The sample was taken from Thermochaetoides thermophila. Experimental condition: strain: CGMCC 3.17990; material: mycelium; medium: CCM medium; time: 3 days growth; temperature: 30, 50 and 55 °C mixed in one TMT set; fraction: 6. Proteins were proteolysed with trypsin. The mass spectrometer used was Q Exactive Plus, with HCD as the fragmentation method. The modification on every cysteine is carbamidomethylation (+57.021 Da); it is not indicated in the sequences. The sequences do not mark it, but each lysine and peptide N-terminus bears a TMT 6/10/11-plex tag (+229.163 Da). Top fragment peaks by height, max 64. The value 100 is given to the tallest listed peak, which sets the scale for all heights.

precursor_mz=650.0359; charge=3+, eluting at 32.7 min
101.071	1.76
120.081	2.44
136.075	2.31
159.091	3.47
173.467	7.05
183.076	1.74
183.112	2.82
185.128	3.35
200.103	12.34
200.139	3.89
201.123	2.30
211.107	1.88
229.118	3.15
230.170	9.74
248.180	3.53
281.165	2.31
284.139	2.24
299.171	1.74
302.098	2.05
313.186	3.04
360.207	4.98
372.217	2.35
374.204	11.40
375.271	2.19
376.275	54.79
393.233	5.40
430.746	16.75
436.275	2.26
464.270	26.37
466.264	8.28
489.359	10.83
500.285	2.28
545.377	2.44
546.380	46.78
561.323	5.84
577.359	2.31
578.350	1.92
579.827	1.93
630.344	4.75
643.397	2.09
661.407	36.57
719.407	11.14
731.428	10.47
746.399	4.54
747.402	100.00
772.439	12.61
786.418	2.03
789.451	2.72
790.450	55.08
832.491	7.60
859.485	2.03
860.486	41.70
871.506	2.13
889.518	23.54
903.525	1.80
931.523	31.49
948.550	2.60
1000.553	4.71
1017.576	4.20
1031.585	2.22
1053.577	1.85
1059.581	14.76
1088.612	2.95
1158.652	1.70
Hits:
* YAPWLAQVEDGIK, very high, 99%
Mods: only the fixed ones
Molecular formula: C86[13C]8H144N18[15N]2O24
Calculated monoisotopic mass: 1947.0871 Da
Error: -0.7 ppm
Intensity explained: 84%
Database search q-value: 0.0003
Protein's organism: Chaetomium thermophilum
Observed mass: 1947.086 Da
Peak identities:
101.071 imm. Q
136.075 imm. Y
159.091 imm. W
185.128 int(LA)
200.103 int(AQ)
201.123 int(VE-CO)
211.107 int(VE-H2O)
229.118 int(VE)
230.170 tag ion
284.139 int(PW)
299.171 int(AQV)
302.098 int(EDG)
313.186 int(LAQ)
376.275 y1
393.233 b1
436.275 a2
464.270 b2
489.359 y2
500.285 y7-H2O++
546.380 y3
561.323 b3
643.397 y4-H2O
661.407 y4
719.407 a4
747.402 b4
772.439 y5-H2O
790.450 y5
832.491 a5
860.486 b5
871.506 y6-H2O
889.518 y6
903.525 a6
931.523 b6
1000.553 y7-NH3
1017.576 y7
1031.585 a7
1059.581 b7
1088.612 y8
1158.652 b8